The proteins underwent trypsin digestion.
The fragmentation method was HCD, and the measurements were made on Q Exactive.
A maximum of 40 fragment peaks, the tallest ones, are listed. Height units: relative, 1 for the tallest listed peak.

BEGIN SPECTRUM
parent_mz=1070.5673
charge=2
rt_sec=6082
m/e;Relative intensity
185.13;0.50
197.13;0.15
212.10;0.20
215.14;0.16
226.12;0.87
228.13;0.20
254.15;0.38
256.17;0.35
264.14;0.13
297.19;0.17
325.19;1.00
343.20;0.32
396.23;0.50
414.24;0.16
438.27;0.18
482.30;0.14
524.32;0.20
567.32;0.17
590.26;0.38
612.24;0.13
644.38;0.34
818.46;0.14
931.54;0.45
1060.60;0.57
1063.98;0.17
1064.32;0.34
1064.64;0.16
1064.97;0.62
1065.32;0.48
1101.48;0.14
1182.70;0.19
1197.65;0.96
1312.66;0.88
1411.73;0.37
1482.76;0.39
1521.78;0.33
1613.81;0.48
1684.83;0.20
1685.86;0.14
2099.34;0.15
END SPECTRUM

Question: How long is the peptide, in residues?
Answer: 20 residues long.

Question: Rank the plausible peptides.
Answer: LGTALAMAVDHEINMVSLVR (confident, 99%)

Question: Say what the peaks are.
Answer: [(185.13, "internal AL"), (228.13, "internal IN"), (254.15, "b3-H2O"), (256.17, "internal ALA"), (325.19, "b4-H2O"), (343.20, "b4"), (438.27, "b5-H2O"), (818.46, "y7"), (931.54, "y8"), (1060.60, "y9"), (1197.65, "y10"), (1312.66, "y11"), (1411.73, "y12"), (1482.76, "y13"), (1613.81, "y14"), (1684.83, "y15")]

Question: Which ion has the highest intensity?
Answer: The identity of the m/z 325.19 peak is b4-H2O: the first 4 residues (LGTA), charge 1+ after loss of water.

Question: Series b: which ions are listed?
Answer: b4.

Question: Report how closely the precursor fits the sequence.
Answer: Referenced to the computed m/z of 1070.5663, the error is +0.9 ppm.